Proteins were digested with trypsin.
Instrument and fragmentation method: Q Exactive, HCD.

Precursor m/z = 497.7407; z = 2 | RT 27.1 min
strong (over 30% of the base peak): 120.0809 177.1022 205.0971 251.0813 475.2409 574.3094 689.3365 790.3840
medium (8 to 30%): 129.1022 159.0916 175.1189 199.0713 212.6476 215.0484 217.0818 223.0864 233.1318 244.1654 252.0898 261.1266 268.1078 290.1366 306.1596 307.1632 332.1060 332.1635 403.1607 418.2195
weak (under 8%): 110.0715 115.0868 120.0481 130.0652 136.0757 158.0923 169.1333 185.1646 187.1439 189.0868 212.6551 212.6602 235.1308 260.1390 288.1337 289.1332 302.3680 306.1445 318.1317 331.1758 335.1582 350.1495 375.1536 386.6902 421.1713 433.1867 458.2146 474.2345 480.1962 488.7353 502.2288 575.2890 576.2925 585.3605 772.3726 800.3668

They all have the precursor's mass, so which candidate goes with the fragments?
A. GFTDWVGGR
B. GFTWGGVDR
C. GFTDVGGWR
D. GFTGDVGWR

GFTDVGGWR (C).

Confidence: very high
Fragment matches: 175.1189: y1+ | 418.2195: y3+ | 475.2409: y4+ | 574.3094: y5+ | 689.3365: y6+ | 790.3840: y7+ | 205.0971: b2+ | 306.1445: b3+ | 421.1713: b4+ | 158.0923: y1-NH3+ | 458.2146: y4-NH3+ | 772.3726: y7-H2O+ | 386.6902: y7-H2O++ | 288.1337: b3-H2O+ | 403.1607: b4-H2O+ | 502.2288: b5-H2O+ | 177.1022: a2+ | 488.7353: p-H2O++ | 189.0868: int(TD-CO) | 199.0713: int(TD-H2O) | 217.0818: int(TD) | 120.0809: imm(F) | 159.0916: imm(W)